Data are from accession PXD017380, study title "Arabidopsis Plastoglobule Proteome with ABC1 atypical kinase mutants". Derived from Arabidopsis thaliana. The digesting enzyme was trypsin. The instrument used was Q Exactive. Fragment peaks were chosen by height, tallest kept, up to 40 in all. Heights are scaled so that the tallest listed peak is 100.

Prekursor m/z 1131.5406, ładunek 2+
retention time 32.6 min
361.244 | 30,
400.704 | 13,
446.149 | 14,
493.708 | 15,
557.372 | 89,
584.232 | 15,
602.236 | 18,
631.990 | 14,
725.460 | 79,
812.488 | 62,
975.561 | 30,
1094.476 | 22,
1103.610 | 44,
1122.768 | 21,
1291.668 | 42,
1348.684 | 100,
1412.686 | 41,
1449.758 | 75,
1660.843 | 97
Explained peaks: 1348.684 -> y14+ | 1660.843 -> y17+ | 557.372 -> y5+ | 725.460 -> y7+ | 1449.758 -> y15+ | 812.488 -> y8+ | 1103.610 -> y11+ | 1291.668 -> y13+ | 975.561 -> y9+ | 361.244 -> y3+ | 602.236 -> b7+ | 584.232 -> b7-H2O+
Candidate peptides:
1. VGDGDTGPNTGGMGAYSPAPVLTK | 0.90
Formula: C96H152N26O35S | Precursor error: +1.4 ppm | Explained intensity: 83% | Bonds covered: 10 of 23 | Precursor neutral mass: 2261.067 Da